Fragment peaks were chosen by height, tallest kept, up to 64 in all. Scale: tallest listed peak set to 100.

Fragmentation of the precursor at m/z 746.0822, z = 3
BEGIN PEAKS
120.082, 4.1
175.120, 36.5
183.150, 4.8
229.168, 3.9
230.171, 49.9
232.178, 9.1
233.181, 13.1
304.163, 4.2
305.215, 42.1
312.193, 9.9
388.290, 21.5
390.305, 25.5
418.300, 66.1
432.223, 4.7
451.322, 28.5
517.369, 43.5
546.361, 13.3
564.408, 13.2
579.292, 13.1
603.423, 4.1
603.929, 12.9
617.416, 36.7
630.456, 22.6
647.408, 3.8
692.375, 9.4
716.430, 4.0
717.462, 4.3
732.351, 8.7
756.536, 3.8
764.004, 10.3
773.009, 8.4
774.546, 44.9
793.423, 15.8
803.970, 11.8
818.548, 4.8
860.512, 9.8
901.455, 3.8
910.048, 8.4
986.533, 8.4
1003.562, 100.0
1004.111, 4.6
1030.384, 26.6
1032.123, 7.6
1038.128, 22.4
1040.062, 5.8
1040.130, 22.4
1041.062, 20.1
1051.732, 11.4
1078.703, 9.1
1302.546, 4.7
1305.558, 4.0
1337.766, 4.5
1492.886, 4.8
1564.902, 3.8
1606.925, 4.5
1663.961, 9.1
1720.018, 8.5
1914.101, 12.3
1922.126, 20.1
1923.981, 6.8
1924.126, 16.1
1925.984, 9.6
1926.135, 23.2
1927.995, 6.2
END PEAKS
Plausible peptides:
  [Acetyl]-M[Oxidation]DLVIQDWTINITALK[TMTpro], probable
Modifications: acetylation on the N-terminus, oxidation on M1 and a TMTpro tag on K16; Precursor error: +4.6 ppm; Intensity explained: 13%; Order not shown by the fragments: M1-L3, Q6-A14
Ions assigned:
| m/z | ion |
|---|---|
| 305.215 | tag ion |
| 451.322 | y1+ |
| 564.408 | y2+ |
| 803.970 | y11++ |
| 860.512 | y12++ |
| 910.048 | y13++ |
| 1606.925 | y11+ |
| 1720.018 | y12+ |
Likely co-fragmented peptide: [TMTpro]-LVINGK[TMTpro]PITIFQER, charge 3, m/z 746.13; its peaks: y1+ 175.120, y2+ 304.163, y3+ 432.223, b2+ 517.369, y4+ 579.292, b3+ 630.456, y8+ 1003.562

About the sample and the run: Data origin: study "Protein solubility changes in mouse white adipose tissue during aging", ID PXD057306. Species sampled: Mus musculus. Protein cleavage by trypsin. The measurements used Q Exactive HF as the mass spectrometer and HCD for fragmentation.